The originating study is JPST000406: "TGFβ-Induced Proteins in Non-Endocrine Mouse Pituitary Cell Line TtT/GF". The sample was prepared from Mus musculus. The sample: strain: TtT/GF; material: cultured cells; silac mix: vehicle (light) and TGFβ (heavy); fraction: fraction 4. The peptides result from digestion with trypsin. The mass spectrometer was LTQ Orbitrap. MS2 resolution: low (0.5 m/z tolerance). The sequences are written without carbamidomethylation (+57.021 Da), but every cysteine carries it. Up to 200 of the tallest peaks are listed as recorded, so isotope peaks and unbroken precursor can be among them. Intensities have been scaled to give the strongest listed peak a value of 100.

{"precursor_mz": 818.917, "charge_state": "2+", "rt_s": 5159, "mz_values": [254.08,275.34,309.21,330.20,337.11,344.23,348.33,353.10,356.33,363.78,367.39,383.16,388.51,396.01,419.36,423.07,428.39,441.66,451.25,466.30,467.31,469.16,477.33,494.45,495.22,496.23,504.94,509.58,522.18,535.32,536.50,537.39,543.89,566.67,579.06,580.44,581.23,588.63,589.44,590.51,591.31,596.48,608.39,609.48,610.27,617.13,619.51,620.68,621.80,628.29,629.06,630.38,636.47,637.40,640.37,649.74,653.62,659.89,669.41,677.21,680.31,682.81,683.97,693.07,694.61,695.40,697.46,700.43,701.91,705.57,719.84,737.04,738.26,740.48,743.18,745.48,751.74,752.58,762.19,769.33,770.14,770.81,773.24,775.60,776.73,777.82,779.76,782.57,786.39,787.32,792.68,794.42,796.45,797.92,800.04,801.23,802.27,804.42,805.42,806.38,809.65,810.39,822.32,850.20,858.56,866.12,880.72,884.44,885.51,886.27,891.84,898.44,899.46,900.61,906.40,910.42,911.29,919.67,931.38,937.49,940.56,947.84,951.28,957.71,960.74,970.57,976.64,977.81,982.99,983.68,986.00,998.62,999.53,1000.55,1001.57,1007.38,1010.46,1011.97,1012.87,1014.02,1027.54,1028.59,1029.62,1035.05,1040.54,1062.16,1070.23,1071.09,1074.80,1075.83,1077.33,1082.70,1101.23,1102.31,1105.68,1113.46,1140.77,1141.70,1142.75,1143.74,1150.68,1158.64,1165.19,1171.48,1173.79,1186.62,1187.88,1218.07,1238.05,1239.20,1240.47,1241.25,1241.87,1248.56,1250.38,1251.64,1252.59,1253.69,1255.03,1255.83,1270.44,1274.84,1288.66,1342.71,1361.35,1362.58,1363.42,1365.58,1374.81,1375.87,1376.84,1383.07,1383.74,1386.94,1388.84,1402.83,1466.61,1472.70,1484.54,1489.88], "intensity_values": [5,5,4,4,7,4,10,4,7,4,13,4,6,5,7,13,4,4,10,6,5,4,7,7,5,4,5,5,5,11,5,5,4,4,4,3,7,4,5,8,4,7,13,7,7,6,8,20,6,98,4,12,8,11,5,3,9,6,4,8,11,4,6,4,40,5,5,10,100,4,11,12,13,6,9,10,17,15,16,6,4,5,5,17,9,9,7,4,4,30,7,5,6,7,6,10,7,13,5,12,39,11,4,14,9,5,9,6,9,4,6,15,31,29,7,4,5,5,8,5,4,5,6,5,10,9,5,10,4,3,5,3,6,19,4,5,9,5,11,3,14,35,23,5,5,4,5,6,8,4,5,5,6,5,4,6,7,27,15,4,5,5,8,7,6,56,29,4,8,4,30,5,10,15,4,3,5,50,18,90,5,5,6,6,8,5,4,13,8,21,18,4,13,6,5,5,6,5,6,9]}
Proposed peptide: SFFPEEISSM[Oxidation]VLTK[Label:13C(6)]
Confidence: near certain, 99%
Explained intensity: 26% | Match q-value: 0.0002 | Residues the ladder does not order: E6-I7, S9-M10, T13-K14
Interpreted peaks:
367.39: y(3)
466.30: y(4)
700.43: y(6)
787.32: y(7)
1158.64: y(10)
1255.83: y(11)
628.29: y(11)++
1402.83: y(12)
701.91: y(12)++
775.60: y(13)++
608.39: b(5)
937.49: b(8)
1171.48: b(10)
1383.74: b(12)
1141.70: y(10)-NH3
1252.59: b(11)-H2O
1365.58: b(12)-H2O
809.65: p-H2O++
609.48: b(5) isotope
1142.75: y(10)-NH3 isotope